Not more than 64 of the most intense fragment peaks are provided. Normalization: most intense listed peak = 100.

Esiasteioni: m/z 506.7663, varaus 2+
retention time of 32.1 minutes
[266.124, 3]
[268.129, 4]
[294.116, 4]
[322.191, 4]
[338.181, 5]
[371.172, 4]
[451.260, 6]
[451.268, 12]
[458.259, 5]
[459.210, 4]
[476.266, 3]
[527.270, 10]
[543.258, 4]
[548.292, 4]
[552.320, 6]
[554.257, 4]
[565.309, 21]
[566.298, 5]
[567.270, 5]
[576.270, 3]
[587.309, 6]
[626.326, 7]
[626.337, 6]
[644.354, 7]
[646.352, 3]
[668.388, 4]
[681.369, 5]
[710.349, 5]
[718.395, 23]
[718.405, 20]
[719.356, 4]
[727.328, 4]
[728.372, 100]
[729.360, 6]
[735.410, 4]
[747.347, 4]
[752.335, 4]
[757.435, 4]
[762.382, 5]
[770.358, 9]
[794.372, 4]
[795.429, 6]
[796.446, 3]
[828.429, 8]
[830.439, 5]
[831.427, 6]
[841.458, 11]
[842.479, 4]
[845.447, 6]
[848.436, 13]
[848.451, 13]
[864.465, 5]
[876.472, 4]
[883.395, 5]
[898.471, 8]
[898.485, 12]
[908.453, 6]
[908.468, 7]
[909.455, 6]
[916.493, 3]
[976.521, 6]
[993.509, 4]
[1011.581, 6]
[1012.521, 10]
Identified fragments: 338.18 [y2] | 451.27 [y3] | 565.31 [y4] | 728.37 [y5] | 841.46 [y6] | 898.47 [y7] | 548.29 [y4-NH3] | 268.13 [b3-NH3] | 1012.52 [precursor] | 554.26 [int YNIY]
First choice: NGLYNIYR 99%
Formula: C46H69N13O13; Monoisotopic mass: 1011.5138 Da; Explained intensity: 35%; Backbone bonds with an ion: 6 of 7; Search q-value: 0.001; Taxon: Chryseobacterium nematophagum; Precursor neutral mass: 1011.518 Da

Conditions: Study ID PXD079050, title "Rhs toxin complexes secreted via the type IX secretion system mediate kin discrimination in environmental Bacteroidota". The sample comes from Chryseobacterium nematophagum. Experimental condition: material: culture supernatant (secreted proteins); time: overnight culture; extract: TCA precipitation. Protein digestion was performed with trypsin. The peptides were measured on timsTOF HT.